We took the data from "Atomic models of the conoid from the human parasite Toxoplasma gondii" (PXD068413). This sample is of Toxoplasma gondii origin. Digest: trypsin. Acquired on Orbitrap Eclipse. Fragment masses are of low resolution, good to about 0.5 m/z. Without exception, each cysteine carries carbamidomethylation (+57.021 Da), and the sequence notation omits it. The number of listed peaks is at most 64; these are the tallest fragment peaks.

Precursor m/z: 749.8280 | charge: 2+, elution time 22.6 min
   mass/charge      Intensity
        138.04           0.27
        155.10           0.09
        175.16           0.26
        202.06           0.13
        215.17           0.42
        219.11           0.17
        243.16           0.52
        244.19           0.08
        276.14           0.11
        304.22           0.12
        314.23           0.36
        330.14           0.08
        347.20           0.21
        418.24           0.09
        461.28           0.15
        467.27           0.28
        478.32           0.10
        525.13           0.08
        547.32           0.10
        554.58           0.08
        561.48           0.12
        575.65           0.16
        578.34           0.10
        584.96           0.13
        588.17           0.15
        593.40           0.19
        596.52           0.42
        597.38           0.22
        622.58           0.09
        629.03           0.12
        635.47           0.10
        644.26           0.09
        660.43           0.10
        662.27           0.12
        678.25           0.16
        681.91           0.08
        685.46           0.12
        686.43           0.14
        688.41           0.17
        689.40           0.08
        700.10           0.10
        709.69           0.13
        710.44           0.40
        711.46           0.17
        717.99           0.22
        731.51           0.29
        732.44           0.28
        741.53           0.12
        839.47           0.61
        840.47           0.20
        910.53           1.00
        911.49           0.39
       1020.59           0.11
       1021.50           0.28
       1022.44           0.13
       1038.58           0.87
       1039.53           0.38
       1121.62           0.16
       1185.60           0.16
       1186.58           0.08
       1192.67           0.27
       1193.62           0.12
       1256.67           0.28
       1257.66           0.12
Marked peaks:
175.16	y1
304.22	y2
467.27	y3
596.52	y4
710.44	y5
839.47	y6
910.53	y7
1038.58	y8
1185.60	y9
593.40	y9^2
1256.67	y10
629.03	y10^2
243.16	b2
314.23	b3
461.28	b4
660.43	b6
578.34	y4-H2O
1020.59	y8-H2O
1021.50	y8-NH3
215.17	a2
597.38	y4 iso1
711.46	y5 iso1
840.47	y6 iso1
911.49	y7 iso1
1022.44	y8-NH3 iso1
1039.53	y8 iso1
1186.58	y9 iso1
1257.66	y10 iso1
Candidate sequences:
- LEAM[Oxidation]QAENEYER (confident)
Mods: oxidation on M4; Elemental formula: C61H95N17O25S; Matched intensity: 63%; Backbone bonds with an ion: 10 of 11; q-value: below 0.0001; Species: Toxoplasma gondii